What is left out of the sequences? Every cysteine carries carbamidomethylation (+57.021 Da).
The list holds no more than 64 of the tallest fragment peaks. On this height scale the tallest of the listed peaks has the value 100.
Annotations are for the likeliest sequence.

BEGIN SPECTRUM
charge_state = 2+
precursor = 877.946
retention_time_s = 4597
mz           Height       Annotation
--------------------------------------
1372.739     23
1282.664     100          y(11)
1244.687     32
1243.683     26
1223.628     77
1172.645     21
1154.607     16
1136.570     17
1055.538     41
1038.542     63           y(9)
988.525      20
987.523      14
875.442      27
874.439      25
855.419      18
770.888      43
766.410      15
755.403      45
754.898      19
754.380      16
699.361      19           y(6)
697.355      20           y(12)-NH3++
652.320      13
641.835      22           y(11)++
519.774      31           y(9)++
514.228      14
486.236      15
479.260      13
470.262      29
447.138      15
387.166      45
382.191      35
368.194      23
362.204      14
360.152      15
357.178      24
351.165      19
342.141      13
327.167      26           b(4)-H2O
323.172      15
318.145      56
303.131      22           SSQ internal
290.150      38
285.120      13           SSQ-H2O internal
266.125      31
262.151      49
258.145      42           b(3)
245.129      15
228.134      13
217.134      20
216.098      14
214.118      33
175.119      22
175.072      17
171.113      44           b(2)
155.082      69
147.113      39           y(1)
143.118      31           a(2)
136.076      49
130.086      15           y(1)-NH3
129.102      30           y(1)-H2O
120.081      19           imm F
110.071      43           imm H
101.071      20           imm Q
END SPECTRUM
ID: GISSQPFPELHCAALK
Chance of being right: 0.90
Alternative assignments: n/a
Mods: only the fixed ones
Elemental formula: C78H123N21O23S
Explained intensity: 33%
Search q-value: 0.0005
From protein: 26S proteasome non-ATPase regulatory subunit 5 (PSMD5, Q16401)
Protein positions: 401-416
Protein's organism: Homo sapiens
Neutral mass: 1753.877 Da
Residues whose order the peaks leave open: G1-I2, S4-Q5, P6-F7, P8-L10, H11-L15
Apparently also in the isolation window: LMHQAALLGQALQDSR (2+, m/z 876.46): y(1) = 175.119, y(2) = 262.151, b(3) = 382.191, b(6) = 652.320, y(8) = 874.439, y(9) = 987.523

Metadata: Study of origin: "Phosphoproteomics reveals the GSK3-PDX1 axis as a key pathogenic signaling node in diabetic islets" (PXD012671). The study covers Homo sapiens and Mus musculus. Experimental condition: material: pancreatic islets. The proteins were cleaved with trypsin. Mass spectrometer: Q Exactive. Fragmentation method: HCD.